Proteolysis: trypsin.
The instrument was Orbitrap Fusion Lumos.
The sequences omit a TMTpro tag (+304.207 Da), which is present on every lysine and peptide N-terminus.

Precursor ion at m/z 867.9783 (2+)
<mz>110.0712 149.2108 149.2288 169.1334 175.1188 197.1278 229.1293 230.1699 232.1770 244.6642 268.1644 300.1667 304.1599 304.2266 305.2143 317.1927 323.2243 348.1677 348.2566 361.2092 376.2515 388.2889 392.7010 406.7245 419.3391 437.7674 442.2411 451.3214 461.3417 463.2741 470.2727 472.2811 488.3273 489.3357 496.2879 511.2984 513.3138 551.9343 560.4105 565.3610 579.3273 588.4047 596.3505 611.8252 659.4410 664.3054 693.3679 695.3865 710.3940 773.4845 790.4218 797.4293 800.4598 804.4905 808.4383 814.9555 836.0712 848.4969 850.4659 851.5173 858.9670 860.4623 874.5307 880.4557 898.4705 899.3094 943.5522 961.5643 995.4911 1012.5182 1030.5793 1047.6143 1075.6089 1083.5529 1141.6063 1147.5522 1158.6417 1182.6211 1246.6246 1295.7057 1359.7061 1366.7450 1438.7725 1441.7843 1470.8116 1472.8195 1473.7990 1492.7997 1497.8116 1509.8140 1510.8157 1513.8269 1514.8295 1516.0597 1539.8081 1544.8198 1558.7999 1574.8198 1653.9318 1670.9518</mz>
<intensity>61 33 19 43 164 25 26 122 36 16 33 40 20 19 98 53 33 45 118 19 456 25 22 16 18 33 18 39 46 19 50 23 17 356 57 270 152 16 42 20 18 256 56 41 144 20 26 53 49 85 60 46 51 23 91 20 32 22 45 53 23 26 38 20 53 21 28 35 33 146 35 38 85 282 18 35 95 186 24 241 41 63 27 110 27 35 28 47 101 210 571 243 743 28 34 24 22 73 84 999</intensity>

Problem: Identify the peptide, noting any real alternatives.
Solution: ALVANTSNM[Oxidation]PVAAR [high, 99%]

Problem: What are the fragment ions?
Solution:
y1 175.12
y2-NH3 229.13
internal-PVA 268.16
y3-NH3 300.17
whole tag 305.21
y3 317.19
a1 348.26
b1 376.25
a2 461.34
b2 489.34
y5-NH3 496.29
y5 513.31
a3 560.41
b3 588.40
y6-CH4SO 596.35
b4 659.44
y7-CH4SO 710.39
b5 773.48
y8-CH4SO 797.43
precursor-H2O²⁺ 858.97
b6 874.53
y9-CH4SO 898.47
b7-H2O 943.55
b7 961.56
y10-CH4SO 1012.52
a8 1047.61
b8 1075.61
y11-CH4SO 1083.55
y11 1147.55
b9-CH4SO 1158.64
y12-CH4SO 1182.62
y12 1246.62
y13-CH4SO 1295.71
y13 1359.71

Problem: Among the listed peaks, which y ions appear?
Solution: y1, y3, y5, y11, y12 and y13.